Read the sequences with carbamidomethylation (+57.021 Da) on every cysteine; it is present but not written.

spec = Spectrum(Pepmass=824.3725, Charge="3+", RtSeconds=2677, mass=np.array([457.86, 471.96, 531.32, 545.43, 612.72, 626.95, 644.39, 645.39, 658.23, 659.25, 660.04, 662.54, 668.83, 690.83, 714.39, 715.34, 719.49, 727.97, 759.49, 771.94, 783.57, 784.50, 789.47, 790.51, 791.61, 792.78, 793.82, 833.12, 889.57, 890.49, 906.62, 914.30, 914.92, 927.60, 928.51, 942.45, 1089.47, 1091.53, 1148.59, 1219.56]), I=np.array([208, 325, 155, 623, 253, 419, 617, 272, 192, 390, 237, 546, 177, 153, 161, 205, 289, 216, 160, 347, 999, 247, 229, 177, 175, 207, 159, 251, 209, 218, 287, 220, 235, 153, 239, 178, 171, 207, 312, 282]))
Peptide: TREEECHFYAGGQVYPGEVSR (0.99)
Calculated mass: 2470.0972 Da
Backbone bonds with an ion: 9 of 20
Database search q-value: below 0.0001
Source protein: Peroxiredoxin-4 (PRDX4, Q9BGI2)
Location: 49-69
Protein's organism: Bos taurus
Order not fixed by the main ion series: T1-H7, P16-R21
Interpreted peaks:
mz,ion
471.96,b7 2+
545.43,b8 2+
626.95,b9 2+
644.39,y6
662.54,b10 2+
690.83,b11 2+
719.49,b12 2+
783.57,b13 2+
789.47,y7-H2O
833.12,b14 2+
889.57,y8-NH3
906.62,y8
914.30,y16 2+ or b15 2+
942.45,b7
1089.47,b8
1091.53,y10
1148.59,y11
1219.56,y12

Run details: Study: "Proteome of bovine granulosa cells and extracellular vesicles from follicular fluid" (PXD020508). The origin of the sample is Bos taurus. Experimental condition: material: granulosa cells; setting: small antral follicles 3-6 mm; extract: SDS-PAGE 10 bands, in-gel trypsin digest. Enzyme used for proteolysis: trypsin. Which instrument? LTQ Orbitrap Velos. Fragment masses are of low resolution, good to about 0.5 m/z.